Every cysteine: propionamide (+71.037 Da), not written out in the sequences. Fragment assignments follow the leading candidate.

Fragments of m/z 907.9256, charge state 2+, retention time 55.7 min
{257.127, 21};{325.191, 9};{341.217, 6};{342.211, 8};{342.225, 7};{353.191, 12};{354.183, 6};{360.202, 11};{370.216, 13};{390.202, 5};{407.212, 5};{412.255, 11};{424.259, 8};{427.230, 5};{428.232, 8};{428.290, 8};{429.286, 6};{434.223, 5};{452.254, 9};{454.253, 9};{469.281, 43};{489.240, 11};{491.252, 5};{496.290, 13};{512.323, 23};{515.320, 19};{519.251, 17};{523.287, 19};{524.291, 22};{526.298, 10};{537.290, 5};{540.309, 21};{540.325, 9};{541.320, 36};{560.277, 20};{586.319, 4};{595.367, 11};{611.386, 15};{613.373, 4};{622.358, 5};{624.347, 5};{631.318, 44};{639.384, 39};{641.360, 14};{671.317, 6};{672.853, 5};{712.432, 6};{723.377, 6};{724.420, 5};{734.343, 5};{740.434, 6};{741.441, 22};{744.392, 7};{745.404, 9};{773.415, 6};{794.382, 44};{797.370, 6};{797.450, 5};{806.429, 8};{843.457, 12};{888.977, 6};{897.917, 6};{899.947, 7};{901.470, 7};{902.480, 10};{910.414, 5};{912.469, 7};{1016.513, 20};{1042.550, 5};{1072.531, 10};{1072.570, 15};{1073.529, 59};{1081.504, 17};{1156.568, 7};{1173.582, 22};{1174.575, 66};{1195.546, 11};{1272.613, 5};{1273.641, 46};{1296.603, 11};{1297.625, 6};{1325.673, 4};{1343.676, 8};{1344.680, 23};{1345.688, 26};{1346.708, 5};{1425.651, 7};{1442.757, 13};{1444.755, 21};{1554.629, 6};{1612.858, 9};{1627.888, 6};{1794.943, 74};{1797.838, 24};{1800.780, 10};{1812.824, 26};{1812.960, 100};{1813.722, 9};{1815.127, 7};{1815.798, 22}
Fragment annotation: 360.202 -> y3 | 489.240 -> y4 | 560.277 -> y5 | 631.318 -> y6 | 794.382 -> y7 | 1081.504 -> y9 | 1195.546 -> y10 | 1296.603 -> y11 | 1425.651 -> y12 | 390.202 -> b3 | 519.251 -> b4 | 734.343 -> b6 | 491.252 -> a4
Assignment: FLEETNCLYAAEGQR, probability 0.90
Mods: only the fixed ones | Formula: C78H119N21O27S | Calculated mass: 1813.8305 Da | Share of listed intensity explained: 14% | Bonds covered: 9 of 14 | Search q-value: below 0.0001 | From protein: Cullin-4A (CUL4A, Q13619) | Organism: Homo sapiens | Order not shown by the fragments: F1-E3, C7-L8, G13-R15

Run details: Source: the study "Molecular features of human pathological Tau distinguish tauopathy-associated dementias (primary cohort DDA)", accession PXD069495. The sample comes from Homo sapiens. The sample: material: cerebral cortex; clinical group: Alzheimer disease; extract: sarkosyl-insoluble fraction. Digestion: trypsin. These spectra were measured on timsTOF Pro.